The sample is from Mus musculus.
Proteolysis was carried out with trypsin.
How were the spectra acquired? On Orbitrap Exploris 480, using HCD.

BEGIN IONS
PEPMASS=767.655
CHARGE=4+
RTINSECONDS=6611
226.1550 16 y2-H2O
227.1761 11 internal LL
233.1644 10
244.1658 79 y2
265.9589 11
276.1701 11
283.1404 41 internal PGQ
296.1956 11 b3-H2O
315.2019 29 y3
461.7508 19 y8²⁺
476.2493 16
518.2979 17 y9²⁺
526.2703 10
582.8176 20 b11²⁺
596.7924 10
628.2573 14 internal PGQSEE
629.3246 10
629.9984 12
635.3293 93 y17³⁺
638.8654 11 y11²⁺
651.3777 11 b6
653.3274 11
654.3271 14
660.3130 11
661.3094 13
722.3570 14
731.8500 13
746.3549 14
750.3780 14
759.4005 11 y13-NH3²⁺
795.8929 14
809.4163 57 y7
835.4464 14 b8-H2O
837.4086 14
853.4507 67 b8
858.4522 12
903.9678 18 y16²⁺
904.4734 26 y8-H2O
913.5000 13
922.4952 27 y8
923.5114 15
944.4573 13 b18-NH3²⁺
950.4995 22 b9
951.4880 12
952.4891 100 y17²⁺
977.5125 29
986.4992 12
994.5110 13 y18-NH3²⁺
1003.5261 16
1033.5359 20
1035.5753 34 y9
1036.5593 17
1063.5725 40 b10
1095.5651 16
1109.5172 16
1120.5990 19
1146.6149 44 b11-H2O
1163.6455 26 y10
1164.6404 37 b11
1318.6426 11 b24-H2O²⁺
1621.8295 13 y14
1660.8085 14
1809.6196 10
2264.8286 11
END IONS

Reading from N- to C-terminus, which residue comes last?
Residue: lysine (K).

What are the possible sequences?
LSLSLHDSPLTPGQSEEIQLLHEEVAPK - almost certain, 99%

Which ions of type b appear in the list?
b6, b8, b9, b10 and b11.